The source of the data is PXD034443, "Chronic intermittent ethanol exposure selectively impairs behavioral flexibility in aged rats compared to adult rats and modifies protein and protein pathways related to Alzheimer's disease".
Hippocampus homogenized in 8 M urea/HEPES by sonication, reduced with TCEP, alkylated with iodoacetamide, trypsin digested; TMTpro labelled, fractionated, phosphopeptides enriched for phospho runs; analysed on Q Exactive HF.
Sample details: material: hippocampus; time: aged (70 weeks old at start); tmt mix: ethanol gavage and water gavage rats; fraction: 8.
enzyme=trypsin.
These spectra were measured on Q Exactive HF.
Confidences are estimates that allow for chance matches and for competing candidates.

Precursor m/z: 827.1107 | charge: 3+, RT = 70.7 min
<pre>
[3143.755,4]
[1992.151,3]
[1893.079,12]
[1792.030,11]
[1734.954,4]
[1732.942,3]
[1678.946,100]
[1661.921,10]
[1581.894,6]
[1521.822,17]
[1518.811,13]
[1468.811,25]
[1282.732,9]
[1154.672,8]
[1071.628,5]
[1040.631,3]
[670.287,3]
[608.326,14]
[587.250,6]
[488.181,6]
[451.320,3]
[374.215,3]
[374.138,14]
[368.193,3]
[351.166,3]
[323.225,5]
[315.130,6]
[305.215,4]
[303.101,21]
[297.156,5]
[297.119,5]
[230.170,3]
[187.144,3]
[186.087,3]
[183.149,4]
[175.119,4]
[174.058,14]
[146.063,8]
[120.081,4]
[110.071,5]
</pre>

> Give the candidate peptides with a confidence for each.
[+42.0106]-MEANVTIPIWQNK[+304.2071]PHGAAR
Conf.: firm

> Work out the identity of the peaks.
y12 (1678.946); y10 (1468.811); b2 (303.101); b1 (174.058); y6 (608.326); b3 (374.138); y14 (1893.079); y13 (1792.030); y12-NH3 (1661.921); y9 (1282.732); a1 (146.063); y8 (1154.672); b4 (488.181); y11 (1581.894); internal EAN (315.130); b5 (587.250); internal PIWQNK[+304.2071] (1071.628); internal EAN-H2O (297.119); H immonium (110.071); y1 (175.119); cleaved tag (305.215); y7 (1040.631); y15 (1992.151); y4 (374.215); internal AN (186.087); b6-H2O (670.287)

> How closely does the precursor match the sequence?
Using the theoretical m/z of 827.1115, one obtains an error of -1.0 ppm.

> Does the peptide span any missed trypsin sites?
No missed cleavages.